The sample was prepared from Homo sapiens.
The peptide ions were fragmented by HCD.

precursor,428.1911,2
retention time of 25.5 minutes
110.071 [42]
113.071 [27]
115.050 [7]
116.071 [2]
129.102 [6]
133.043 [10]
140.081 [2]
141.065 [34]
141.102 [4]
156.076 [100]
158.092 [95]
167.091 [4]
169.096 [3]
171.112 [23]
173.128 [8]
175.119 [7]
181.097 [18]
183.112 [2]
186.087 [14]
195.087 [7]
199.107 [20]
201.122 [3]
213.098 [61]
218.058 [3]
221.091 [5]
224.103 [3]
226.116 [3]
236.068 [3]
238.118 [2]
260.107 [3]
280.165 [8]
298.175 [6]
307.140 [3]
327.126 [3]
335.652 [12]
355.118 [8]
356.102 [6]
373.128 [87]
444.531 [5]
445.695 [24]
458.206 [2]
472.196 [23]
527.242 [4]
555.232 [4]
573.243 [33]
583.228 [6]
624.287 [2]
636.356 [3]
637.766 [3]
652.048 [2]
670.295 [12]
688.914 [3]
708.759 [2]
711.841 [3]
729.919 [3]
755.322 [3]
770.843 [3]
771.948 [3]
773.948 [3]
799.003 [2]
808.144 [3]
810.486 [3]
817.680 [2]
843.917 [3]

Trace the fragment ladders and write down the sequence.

Charge 2+ and m/z 428.1911 put the neutral mass of the precursor at 854.368 Da.

y series (read from the C-terminus; start 19.018, water plus a proton):
y1 156.076: +137.058 = H
y2 213.098: +57.022 = G
y3 373.128: +160.030 = C(+57.02)
y4 472.196: +99.068 = V
y5 573.243: +101.047 = T
y6 670.295: +97.052 = P
Last y ion to whole peptide (MH+): 185.08 = a gap that fits A + N, or G + Q (order open)

Result: [185.08 Da]PTVC(+57.02)GH, incomplete where a mass is shown.

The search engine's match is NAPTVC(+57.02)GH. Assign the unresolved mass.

The gap of 185.08 is NA, calculated 185.080.
Its calculated mass is 854.370 Da, and the precursor gives 854.368.

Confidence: 99%
Annotated peaks: y(1) at 156.076; a(2) at 158.092; y(3) at 373.128; y(2) at 213.098; imm(H) at 110.071; y(5) at 573.243; y(4) at 472.196; PT-CO internal at 171.112; PT internal at 199.107; PT-H2O internal at 181.097; b(2) at 186.087; y(6)^2 at 335.652; y(6) at 670.295; imm(C(cam)) at 133.043; PTV-H2O internal at 280.165; TV-CO internal at 173.128; y(3)-H2O at 355.118; y(2)-H2O at 195.087; PTV internal at 298.175; y(5)-H2O at 555.232; AP-CO internal at 141.102; AP internal at 169.096; VC(+57.02) internal at 260.107; TV internal at 201.122; C(+57.02)G internal at 218.058; PTVC(+57.02) internal at 458.206; TV-H2O internal at 183.112